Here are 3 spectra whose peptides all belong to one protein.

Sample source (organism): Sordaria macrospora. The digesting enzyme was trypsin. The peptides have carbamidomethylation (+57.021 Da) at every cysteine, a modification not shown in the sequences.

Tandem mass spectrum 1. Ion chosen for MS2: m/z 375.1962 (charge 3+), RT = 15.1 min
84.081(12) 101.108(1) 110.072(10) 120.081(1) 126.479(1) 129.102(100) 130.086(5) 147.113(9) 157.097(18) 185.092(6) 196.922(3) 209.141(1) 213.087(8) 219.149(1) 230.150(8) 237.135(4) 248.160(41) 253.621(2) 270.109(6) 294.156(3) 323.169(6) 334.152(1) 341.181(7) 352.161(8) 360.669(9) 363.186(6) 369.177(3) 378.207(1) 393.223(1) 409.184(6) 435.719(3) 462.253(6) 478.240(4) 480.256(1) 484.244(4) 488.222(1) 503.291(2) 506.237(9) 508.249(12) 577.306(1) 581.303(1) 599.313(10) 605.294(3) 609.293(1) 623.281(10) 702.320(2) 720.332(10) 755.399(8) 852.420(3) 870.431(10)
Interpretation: GVPDGVHVDTK
Certainty: 0.99
Identified fragments: y1 at 147.113, y2 at 248.160, y3 at 363.186, y4 at 462.253, y5 at 599.313, y7 at 755.399, y7^2 at 378.207, y8 at 870.431, y8^2 at 435.719, y9^2 at 484.244, b2 at 157.097, b4 at 369.177, y1-NH3 at 130.086, y2-H2O at 230.150, y5-H2O at 581.303, y6-NH3^2 at 341.181, y8-H2O at 852.420, a2 at 129.102, int(PD-CO) at 185.092, int(VH-CO) at 209.141, int(PD) at 213.087, int(VH) at 237.135, int(PDG) at 270.109, int(GVH) at 294.156, int(HVD) at 352.161, int(GVHV) at 393.223, int(DGVH) at 409.184, int(PDGVH) at 506.237, imm. K-NH3 at 84.081, imm. K at 101.108, imm. H at 110.072

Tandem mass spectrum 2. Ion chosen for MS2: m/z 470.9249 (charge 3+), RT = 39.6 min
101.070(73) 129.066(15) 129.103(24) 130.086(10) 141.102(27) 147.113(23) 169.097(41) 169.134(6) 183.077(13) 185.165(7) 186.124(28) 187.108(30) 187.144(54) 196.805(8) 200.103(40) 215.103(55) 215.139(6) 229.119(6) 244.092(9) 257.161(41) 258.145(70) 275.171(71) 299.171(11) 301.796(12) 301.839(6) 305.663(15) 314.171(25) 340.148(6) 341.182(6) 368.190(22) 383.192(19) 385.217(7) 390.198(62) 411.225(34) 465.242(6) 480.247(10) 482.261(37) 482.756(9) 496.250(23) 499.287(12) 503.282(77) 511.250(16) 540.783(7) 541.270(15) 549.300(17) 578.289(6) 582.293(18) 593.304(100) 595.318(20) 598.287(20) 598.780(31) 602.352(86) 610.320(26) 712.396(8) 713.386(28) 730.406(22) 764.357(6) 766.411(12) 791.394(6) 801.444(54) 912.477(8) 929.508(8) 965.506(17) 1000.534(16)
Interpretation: VDVPAQAQVIDQK
Certainty: 0.99
Identified fragments: y1 at 147.113, y2 at 275.171, y3 at 390.198, y4 at 503.282, y5 at 602.352, y6 at 730.406, y7 at 801.444, y8 at 929.508, y9 at 1000.534, y10^2 at 549.300, b2 at 215.103, b3 at 314.171, b4 at 411.225, b5 at 482.261, b6 at 610.320, y1-H2O at 129.103, y1-NH3 at 130.086, y2-H2O at 257.161, y2-NH3 at 258.145, y6-H2O at 712.396, y6-NH3 at 713.386, y8-NH3 at 912.477, y10-NH3^2 at 540.783, a2 at 187.108, int(PA-CO) at 141.102, int(PA) at 169.097, int(AQ) at 200.103, int(ID) at 229.119, int(DQ) at 244.092, int(AQV) at 299.171, int(PAQA) at 368.190, int(DVPA) at 383.192, int(PAQAQ) at 496.250, int(PAQAQV) at 595.318, imm. Q at 101.070

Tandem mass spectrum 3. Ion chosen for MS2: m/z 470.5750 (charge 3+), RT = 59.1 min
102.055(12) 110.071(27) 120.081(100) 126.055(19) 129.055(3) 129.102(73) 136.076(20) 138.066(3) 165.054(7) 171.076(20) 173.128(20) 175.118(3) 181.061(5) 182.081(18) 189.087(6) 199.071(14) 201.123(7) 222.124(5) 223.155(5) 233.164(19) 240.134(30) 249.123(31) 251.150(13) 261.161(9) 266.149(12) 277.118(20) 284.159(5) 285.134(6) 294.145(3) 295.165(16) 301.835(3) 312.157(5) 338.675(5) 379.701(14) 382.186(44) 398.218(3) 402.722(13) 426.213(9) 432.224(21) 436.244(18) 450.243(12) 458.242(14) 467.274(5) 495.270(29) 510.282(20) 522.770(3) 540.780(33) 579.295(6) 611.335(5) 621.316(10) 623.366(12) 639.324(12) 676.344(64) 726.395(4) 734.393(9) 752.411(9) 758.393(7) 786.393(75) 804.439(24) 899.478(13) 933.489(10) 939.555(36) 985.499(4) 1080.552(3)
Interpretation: ESLFEKPFHIY
Certainty: 0.99
Identified fragments: y1 at 182.081, y2 at 295.165, y3 at 432.224, y4 at 579.295, y5 at 676.344, y5^2 at 338.675, y6 at 804.439, y6^2 at 402.722, y7 at 933.489, y8 at 1080.552, y8^2 at 540.780, y7-H2O^2 at 458.242, b2-H2O at 199.071, b3-H2O at 312.157, a1 at 102.055, a2 at 189.087, int(PFH) at 382.186, int(FHI) at 398.218, int(PFHI) at 495.270, int(KPFH) at 510.282, imm. H at 110.071, imm. F at 120.081, imm. Y at 136.076

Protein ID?
SMP-30/Gluconolactonase/LRE-like region domain-containing protein (SMACR_06848, A0A8S8ZPJ0).

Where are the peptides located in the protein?
VDVPAQAQVIDQK (20-32), ESLFEKPFHIY (60-70), GVPDGVHVDTK (329-339).

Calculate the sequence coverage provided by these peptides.
35 out of 404 residues (9%).